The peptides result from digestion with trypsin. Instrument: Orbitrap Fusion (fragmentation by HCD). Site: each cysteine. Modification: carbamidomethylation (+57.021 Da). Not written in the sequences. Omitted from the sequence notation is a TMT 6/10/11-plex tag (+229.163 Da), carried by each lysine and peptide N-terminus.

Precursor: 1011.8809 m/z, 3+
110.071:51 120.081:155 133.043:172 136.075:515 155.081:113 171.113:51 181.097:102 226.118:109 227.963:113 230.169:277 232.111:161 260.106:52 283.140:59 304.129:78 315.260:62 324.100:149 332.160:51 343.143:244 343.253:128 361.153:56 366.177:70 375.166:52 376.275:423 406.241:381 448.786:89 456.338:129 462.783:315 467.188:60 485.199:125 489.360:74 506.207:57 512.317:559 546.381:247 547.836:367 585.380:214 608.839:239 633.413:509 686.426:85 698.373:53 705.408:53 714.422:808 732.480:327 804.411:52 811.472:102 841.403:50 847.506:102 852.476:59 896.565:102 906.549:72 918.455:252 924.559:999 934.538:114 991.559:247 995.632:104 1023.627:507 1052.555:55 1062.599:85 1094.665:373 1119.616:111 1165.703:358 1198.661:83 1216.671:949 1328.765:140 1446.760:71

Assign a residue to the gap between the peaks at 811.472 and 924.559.
Spacing 113.087 -> leucine or isoleucine (L/I), residue mass 113.084.

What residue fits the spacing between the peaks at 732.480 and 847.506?
Subtraction gives 115.026, which matches the residue mass of aspartate (D) (115.027).

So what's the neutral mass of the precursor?
From (m/z − 1.00728) × 3 we get 3032.621 Da.

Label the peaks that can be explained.
y1 376.275
y2 489.360
y3 546.381
y4 633.413
y5 732.480
y6 847.506
y7 934.538
y8 991.559
y9 1062.599
y10 1119.616
y11 1216.671
y11 2+ 608.839
y13 1446.760
b1 343.253
b2 456.338
b3 585.380
b4 714.422
b5 811.472
b6 924.559
b7 1023.627
b8 1094.665
b9 1165.703
b10 1328.765
y11-H2O 1198.661
b6-H2O 906.549
a1 315.260
a4 686.426
a6 896.565
a7 995.632
internal-PG 155.081
internal-VA 171.113
internal-PGA 226.118
internal-CV-CO 232.111
internal-CV 260.106
internal-PGAG 283.140
internal-YC 324.100
internal-CVT-H2O 343.143
internal-CVT 361.153
internal-PGAGSD 485.199
immonium C(cam) 133.043
immonium Y 136.075
cleaved tag 230.169

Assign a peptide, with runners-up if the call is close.
LLEEPLVAAYCVTEPGAGSDVSGIK, 99%

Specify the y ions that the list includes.
y1, y2, y3, y4, y5, y6, y7, y8, y9, y10, y11 and y13.